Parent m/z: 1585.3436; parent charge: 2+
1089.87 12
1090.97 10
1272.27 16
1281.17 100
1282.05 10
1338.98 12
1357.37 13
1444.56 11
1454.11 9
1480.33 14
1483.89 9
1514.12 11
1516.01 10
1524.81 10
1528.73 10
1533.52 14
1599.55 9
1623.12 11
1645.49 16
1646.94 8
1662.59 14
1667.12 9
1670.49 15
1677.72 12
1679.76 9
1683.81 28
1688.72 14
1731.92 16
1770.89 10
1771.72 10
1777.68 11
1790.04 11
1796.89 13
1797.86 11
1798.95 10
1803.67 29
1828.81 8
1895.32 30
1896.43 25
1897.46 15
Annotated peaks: y15 at 1667.12; y24++ at 1281.17; y28++ at 1480.33
Top candidate: IPAIVDPN(deam)GPDGKPMNVFESGAILLYLAEK (favoured); alternatively IPAIVDPNGPDGKPMN(deam)VFESGAILLYLAEK (outside chance)
Precursor neutral mass: 3168.673 Da

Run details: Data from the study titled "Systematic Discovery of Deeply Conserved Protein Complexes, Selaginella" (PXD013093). The origin of the sample is Selaginella moellendorffii. Sample conditions: run type: fraction series; material: green tissue; extract: native protein extract, size exclusion chromatography; fraction: SEC fraction 26. The digestion used trypsin. MS used: Orbitrap Fusion Lumos. Fragments were measured at unit resolution, so match them within 0.5 m/z.